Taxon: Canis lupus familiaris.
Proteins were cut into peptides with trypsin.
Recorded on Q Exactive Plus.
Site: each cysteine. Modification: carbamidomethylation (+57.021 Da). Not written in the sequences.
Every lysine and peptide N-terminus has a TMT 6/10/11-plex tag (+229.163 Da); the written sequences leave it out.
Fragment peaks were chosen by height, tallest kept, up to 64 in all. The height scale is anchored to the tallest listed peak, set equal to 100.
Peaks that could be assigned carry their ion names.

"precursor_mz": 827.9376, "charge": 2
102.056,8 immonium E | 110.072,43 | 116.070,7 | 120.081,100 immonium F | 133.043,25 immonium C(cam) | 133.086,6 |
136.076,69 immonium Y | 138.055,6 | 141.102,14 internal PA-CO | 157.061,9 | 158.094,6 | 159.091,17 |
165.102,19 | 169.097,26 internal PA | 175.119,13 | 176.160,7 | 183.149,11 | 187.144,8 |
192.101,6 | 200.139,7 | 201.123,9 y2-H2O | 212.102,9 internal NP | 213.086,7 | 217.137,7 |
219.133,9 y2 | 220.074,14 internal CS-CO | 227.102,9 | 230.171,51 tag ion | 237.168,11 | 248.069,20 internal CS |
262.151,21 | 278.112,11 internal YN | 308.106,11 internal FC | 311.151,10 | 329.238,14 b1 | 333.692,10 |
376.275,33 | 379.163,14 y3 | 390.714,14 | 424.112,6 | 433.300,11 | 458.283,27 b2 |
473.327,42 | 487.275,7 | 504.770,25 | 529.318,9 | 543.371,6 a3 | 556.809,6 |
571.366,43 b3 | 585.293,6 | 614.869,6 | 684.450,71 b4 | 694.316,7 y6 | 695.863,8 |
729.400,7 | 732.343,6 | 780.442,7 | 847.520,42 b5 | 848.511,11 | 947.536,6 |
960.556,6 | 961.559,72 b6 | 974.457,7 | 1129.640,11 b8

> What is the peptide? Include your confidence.
VELLYNPAFCSL
How sure: high

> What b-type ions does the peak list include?
b1, b2, b3, b4, b5, b6 and b8.